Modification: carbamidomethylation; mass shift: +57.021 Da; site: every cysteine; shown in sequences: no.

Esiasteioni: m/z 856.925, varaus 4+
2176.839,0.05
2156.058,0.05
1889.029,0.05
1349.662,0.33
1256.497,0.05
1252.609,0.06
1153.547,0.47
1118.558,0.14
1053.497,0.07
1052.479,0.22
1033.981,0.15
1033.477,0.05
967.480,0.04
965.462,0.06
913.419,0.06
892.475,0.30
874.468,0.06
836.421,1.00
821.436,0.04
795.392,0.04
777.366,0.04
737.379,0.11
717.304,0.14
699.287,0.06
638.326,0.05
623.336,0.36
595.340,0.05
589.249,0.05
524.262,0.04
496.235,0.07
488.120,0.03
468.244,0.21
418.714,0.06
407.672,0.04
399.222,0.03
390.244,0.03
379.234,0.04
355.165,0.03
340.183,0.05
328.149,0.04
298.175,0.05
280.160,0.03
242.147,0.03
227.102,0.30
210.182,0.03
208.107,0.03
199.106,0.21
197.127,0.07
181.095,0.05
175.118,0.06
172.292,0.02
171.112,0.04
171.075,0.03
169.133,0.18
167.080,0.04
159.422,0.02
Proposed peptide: TPEPVVPTAPELQPSTSTDQPVTSEPTYQATR
Probability correct: 90%
Other possibilities: none close
Formula: C148H234N38O55 | Explained intensity: 73% | From protein: Mediator of DNA damage checkpoint protein 1 (MDC1, Q14676) | Protein positions: 1239-1270 | Species: Homo sapiens | Neutral mass: 3423.671 Da | Order not fixed by the main ion series: T1-P2, P4-V6, P7-T8, P10-E11, L12-Q13, P14-Q20, T23-S24, P26-T27, Y28-T31
Matched peaks:
- 169.133: internal-PV-CO
- 171.112: a(2)
- 175.118: y(1)
- 181.095: b(2)-H2O
- 197.127: internal-PV
- 199.106: b(2)
- 227.102: internal-PE
- 242.147: internal-LQ
- 298.175: internal-VPT
- 328.149: b(3)
- 340.183: internal-PEL
- 418.714: y(7)++
- 468.244: internal-PELQ
- 496.235: internal-PTAPE
- 595.340: a(6)
- 623.336: b(6)
- 638.326: y(5)
- 821.436: b(8)
- 836.421: y(7)
- 874.468: b(9)-H2O
- 892.475: b(9)
- 965.462: y(8)
- 1033.477: y(19)++
- 1118.558: b(11)
- 1153.547: y(10)
- 1252.609: y(11)
- 1349.662: y(12)

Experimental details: Organism: Homo sapiens. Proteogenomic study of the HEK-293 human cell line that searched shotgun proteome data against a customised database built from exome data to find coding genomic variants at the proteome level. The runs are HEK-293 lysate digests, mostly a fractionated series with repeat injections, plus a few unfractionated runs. The sample: strain: HEK-293; material: cells; method: Q Exactive shotgun LC-MS/MS. Protease: trypsin. Fragmentation by HCD.